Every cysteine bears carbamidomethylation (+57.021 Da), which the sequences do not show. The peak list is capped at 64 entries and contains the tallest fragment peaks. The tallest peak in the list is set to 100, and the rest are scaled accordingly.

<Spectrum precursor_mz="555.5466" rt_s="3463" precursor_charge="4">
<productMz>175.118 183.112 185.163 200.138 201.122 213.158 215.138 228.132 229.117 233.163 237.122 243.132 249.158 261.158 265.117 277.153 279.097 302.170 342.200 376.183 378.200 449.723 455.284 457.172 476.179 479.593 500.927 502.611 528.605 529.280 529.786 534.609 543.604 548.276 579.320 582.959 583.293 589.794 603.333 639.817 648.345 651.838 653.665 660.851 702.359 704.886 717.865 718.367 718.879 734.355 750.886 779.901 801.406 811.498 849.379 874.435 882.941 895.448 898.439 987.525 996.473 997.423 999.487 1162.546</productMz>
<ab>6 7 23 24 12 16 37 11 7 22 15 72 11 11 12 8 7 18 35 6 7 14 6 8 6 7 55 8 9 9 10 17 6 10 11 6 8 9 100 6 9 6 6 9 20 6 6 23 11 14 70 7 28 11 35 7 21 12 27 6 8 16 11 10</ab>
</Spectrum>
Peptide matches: {"IEVLYTPTAM[Oxidation]IRPDPPHPR": "99%"}
Chemical formula: C100H159N27O28S | Calculated mass: 2218.1569 Da | Matched intensity: 58% | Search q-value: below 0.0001 | Protein match: Cell adhesion molecule 3 (CADM3, Q8N126) | Location: 227-245 | Stretches of unproven order: I1-E2, A9-D14, P15-P18
Ions assigned: 175.118 is y1, 185.163 is internal-VL-CO, 201.122 is internal-EV-CO, 213.158 is internal-VL, 215.138 is a2, 229.117 is internal-EV, 237.122 is internal-YT-CO, 243.132 is b2, 249.158 is internal-LY-CO, 265.117 is internal-YT, 277.153 is internal-LY, 302.170 is y5 2+, 342.200 is b3, 378.200 is internal-LYT, 455.284 is b4, 500.927 is y13 3+, 534.609 is y14 3+, 603.333 is y5, 651.838 is y11 2+, 702.359 is y12 2+, 750.886 is y13 2+, 801.406 is y14 2+, 874.435 is y15-NH3 2+, 882.941 is y15 2+

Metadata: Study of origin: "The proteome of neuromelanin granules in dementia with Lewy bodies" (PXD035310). Species sampled: Homo sapiens. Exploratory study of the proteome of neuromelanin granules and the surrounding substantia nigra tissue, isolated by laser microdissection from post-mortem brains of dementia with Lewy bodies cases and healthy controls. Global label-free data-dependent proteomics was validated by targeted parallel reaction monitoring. Protein cleavage by trypsin. For these measurements the instrument was Orbitrap Fusion Lumos and fragmentation was done by HCD.